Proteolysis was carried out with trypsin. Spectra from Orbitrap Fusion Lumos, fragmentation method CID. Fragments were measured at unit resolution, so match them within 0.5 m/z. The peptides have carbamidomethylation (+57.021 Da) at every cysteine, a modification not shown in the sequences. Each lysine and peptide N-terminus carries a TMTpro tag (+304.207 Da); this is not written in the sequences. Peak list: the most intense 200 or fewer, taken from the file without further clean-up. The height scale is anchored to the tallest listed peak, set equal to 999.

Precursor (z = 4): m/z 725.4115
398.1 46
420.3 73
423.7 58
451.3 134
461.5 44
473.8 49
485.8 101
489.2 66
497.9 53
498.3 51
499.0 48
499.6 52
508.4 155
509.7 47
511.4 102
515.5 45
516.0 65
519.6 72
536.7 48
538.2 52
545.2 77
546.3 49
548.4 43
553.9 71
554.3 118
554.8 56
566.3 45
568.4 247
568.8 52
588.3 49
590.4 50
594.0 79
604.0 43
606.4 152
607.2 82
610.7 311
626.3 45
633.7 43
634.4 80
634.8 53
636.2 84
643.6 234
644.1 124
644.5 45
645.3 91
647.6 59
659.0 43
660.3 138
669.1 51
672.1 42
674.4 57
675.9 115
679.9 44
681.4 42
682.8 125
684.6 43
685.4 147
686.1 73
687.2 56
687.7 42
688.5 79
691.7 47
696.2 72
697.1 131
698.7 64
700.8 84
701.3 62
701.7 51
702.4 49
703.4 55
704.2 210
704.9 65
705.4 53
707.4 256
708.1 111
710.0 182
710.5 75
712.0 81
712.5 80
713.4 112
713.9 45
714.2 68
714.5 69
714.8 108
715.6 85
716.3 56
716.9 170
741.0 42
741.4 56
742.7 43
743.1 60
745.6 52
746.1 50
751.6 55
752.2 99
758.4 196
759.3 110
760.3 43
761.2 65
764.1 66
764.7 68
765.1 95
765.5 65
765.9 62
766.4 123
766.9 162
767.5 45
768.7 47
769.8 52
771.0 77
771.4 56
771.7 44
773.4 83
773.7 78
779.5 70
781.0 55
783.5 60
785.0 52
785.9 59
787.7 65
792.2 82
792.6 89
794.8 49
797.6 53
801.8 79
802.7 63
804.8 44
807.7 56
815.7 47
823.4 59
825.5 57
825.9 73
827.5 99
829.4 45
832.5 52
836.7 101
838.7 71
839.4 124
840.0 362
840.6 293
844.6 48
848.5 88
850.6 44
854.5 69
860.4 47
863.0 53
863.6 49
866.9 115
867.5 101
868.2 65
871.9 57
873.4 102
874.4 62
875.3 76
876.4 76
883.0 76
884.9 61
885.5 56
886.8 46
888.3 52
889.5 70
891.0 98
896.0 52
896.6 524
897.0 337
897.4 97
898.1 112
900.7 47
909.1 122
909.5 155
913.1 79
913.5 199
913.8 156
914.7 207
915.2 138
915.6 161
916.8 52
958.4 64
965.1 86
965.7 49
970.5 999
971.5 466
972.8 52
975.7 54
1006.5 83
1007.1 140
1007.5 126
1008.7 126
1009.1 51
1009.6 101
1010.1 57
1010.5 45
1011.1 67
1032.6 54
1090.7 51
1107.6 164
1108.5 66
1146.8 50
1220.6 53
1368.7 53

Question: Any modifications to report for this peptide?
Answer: None to report.

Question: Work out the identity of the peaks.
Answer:
420.3 b1
554.3 y11²⁺
568.4 b5²⁺
606.4 b3
610.7 y12²⁺
645.3 y7
685.4 b4-H2O
703.4 b4
710.0 b8²⁺
758.4 y8
759.3 y8 13C
766.4 b9²⁺
840.0 b10²⁺
873.4 y9
874.4 y9 13C
896.6 b11²⁺
965.1 b12²⁺
970.5 y10
971.5 y10 13C
1107.6 y11
1108.5 y11 13C
1220.6 y12

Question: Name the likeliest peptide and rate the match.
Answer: DSVPKPSVLFLHPDLGVGGAER - 0.99

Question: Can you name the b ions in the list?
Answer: b1, b3, b4, b5, b8, b9, b10, b11 and b12.